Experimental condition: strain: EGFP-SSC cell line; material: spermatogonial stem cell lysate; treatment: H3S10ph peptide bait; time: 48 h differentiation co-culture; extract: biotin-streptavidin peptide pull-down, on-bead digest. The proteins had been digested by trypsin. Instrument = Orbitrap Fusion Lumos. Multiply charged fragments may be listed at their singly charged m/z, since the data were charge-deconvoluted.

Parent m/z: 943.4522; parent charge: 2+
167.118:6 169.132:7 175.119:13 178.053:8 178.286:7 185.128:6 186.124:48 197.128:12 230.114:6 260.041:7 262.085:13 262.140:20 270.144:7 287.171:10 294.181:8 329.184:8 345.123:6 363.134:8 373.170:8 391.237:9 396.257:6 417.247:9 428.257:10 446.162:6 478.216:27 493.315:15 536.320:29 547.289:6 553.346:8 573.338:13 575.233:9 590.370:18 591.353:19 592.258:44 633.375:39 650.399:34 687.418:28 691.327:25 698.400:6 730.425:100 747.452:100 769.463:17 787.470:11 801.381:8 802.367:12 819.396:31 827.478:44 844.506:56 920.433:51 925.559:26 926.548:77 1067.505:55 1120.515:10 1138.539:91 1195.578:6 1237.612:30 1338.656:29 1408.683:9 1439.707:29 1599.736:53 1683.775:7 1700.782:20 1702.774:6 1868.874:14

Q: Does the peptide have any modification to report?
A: Yes, it is modified: carbamidomethylation on the N-terminus and carbamidomethylation on C3.

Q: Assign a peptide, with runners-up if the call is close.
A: (+57.02)-KTC(+57.02)TTVAFTQVNSEDK (prob. 90%)

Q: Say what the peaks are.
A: y_2 +DK (262.140), y_4 +SE (478.216), y_5 +N (592.258), y_6 +V (691.327), y_8 +TQ (920.433), y_10 +AF (1138.539), y_11 +V (1237.612), y_12 +T (1338.656), y_13 +T (1439.707), y_14 +C(+57.02) (1599.736), y_15 +T (1700.782), b_1 +(+57.02)-K (186.124), b_2 +T (287.171), b_10 (1195.578), b_12 +VN (1408.683), y_3-H2O (373.170), y_5-NH3 (575.233), b_2-NH3 (270.144), TQ internal (230.114), TC(+57.02) internal (262.085), TQV internal (329.184), TC(+57.02)T-H2O internal (345.123), TC(+57.02)T internal (363.134)